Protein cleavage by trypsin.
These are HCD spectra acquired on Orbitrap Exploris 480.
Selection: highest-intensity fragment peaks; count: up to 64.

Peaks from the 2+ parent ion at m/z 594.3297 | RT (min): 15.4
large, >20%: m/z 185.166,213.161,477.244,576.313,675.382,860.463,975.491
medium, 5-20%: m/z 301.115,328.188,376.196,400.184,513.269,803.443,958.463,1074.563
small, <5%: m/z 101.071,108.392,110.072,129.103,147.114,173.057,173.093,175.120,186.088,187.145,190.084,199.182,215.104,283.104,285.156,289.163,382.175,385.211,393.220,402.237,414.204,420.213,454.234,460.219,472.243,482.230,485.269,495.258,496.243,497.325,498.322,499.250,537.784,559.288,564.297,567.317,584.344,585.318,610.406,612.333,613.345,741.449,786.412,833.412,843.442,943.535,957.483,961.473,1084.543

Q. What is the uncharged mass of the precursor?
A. 1186.645 Da, the result of (m/z minus 1.00728) times 2.

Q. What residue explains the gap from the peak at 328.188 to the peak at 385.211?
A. Observed 57.023, residue mass 57.021, matched to glycine (G).

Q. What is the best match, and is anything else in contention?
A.
1. LVDGQVVTSGGR 99%

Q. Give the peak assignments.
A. 975.491 (y10+), 185.166 (a2+), 576.313 (y6+), 675.382 (y7+), 860.463 (y9+), 477.244 (y5+), 213.161 (b2+), 301.115 (int(DGQ)), 400.184 (int(VDGQ)), 803.443 (y8+), 376.196 (y4+), 1074.563 (y11+), 958.463 (y10-NH3+), 513.269 (b5+), 328.188 (b3+), 101.071 (imm Q), 175.120 (y1+), 289.163 (y3+), 957.483 (y10-H2O+), 843.442 (y9-NH3+), 612.333 (b6+), 496.243 (b5-NH3+), 186.088 (int(GQ)), 585.318 (p-H2O++), 173.057 (int(DG)), 786.412 (y8-NH3+), 537.784 (y11++), 460.219 (y5-NH3+), 393.220 (y8-H2O++), 495.258 (b5-H2O+), 285.156 (int(GQV)), 385.211 (b4+), 584.344 (a6+), 215.104 (int(VD)), 559.288 (y6-NH3+)

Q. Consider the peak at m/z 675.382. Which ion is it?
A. That peak, m/z 675.382, is y7+: the last 7 residues (VVTSGGR), charge 1+.